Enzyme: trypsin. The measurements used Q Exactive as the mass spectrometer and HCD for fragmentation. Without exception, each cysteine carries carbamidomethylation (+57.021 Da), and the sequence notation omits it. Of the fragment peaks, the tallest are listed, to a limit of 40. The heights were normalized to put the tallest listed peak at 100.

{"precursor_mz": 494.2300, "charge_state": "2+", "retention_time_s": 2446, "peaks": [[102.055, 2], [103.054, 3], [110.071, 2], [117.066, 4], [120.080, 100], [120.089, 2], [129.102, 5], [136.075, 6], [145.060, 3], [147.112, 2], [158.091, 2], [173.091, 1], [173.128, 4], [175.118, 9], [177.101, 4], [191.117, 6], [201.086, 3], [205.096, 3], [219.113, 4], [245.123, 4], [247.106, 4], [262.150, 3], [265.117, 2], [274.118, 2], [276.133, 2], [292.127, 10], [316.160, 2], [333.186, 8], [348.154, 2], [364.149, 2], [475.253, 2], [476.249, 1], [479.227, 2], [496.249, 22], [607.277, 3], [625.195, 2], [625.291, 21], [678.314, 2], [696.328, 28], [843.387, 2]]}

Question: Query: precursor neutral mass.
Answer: Computed: 986.445 Da. Method: (m/z − 1.00728) × 2.

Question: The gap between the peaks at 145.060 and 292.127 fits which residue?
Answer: The spacing of 147.067 matches phenylalanine (F), whose residue mass is 147.068.

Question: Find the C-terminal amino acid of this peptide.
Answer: Arginine, i.e. R.

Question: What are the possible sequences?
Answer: SGFAEYASR
Conf.: secure, 99%
Could also be: none found

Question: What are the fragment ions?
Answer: {"imm(E)": 102.055, "a2": 117.066, "imm(F)": 120.080, "imm(Y)": 136.075, "b2": 145.060, "y1-NH3": 158.091, "int. AE-CO": 173.091, "y1": 175.118, "int. GF-CO": 177.101, "int. FA-CO": 191.117, "int. AE": 201.086, "int. GF": 205.096, "int. FA": 219.113, "y2-NH3": 245.123, "y2": 262.150, "b3-H2O": 274.118, "int. GFA": 276.133, "b3": 292.127, "y3-NH3": 316.160, "y3": 333.186, "int. FAE": 348.154, "int. AEY": 364.149, "y4-NH3": 479.227, "y4": 496.249, "y5-H2O": 607.277, "y5": 625.291, "y6-H2O": 678.314, "y6": 696.328, "y7": 843.387}

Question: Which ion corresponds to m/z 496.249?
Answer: Ion: y4. m/z: 496.249. Corresponds to the last 4 residues (YASR), charge 1+.

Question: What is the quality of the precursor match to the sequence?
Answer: Referenced to the computed m/z of 494.2302, the error is -0.3 ppm.